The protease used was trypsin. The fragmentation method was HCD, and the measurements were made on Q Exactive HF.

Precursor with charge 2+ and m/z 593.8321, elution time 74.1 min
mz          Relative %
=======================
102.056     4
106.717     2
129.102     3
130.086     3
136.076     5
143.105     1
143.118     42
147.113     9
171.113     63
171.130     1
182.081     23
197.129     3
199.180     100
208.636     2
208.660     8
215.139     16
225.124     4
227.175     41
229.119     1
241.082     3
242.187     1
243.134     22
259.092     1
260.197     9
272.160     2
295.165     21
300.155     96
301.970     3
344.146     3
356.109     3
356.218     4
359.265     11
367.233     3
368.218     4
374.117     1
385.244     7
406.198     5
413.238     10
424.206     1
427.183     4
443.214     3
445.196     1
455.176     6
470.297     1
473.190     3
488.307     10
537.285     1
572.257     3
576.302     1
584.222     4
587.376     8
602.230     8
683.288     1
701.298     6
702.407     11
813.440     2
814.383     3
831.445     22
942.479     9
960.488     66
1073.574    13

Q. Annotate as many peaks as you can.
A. 147.113 (y1 +K) | 260.197 (y2 +L) | 359.265 (y3 +V) | 488.307 (y4 +E) | 587.376 (y5 +V) | 702.407 (y6 +D) | 831.445 (y7 +E) | 960.488 (y8 +E) | 1073.574 (y9 +L) | 537.285 (y9²⁺) | 227.175 (b2 +LL) | 356.218 (b3 +E) | 129.102 (y1-H2O) | 130.086 (y1-NH3) | 242.187 (y2-H2O) | 470.297 (y4-H2O) | 813.440 (y7-H2O) | 942.479 (y8-H2O) | 199.180 (a2) | 215.139 (int LE-CO) | 225.124 (int LE-H2O) | 229.119 (int VE) | 241.082 (int EE-H2O) | 243.134 (int LE) | 259.092 (int EE) | 344.146 (int EDV) | 356.109 (int EED-H2O) | 374.117 (int EED) | 443.214 (int DVEV) | 473.190 (int EEDV) | 102.056 (E immonium)

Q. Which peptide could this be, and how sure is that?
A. LLEEDVEVLK
Posterior probability: 0.99

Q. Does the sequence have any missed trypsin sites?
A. None were missed.

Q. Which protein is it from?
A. Protein unc-13 homolog (PATROL1, Q8RX56), residues 1002 to 1011; it is shared, with other genes numbering 3.